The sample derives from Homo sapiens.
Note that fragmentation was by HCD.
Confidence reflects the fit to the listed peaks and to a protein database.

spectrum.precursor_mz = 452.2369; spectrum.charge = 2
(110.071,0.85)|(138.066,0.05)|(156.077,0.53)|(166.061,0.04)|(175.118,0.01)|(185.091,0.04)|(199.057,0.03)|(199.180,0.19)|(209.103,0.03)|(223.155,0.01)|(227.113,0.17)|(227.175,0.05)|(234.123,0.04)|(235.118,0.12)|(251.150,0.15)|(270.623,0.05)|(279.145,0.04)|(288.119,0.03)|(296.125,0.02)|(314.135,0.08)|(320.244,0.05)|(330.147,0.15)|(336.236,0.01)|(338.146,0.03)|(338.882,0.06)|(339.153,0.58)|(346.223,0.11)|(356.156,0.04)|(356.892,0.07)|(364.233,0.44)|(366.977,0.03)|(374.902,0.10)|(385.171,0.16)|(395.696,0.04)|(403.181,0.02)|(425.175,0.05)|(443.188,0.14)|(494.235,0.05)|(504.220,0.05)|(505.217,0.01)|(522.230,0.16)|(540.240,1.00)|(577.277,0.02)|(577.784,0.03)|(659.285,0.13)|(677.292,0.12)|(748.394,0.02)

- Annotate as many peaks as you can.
  156.077: y1 +H; 227.113: y2 +A; 356.156: y3 +E; 443.188: y4 +S; 540.240: y5 +P; 270.623: y5++; 677.292: y6 +H; 339.153: y6++; 395.696: y7++ +L; 227.175: b2 +IL; 364.233: b3 +H; 748.394: b7; 138.066: y1-H2O; 209.103: y2-H2O; 338.146: y3-H2O; 425.175: y4-H2O; 522.230: y5-H2O; 659.285: y6-H2O; 330.147: y6-H2O++; 346.223: b3-H2O; 199.180: a2; 336.236: a3; 185.091: int(PS); 223.155: int(LH-CO); 235.118: int(HP); 251.150: int(LH); 288.119: int(SEA); 296.125: int(PSE-H2O); 314.135: int(PSE); 385.171: int(PSEA); 110.071: H immonium

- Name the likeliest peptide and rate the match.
  ILHPSEAH, probability 99%

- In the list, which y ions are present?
  y1, y2, y3, y4, y5, y6 and y7.

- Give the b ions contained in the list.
  b2, b3 and b7.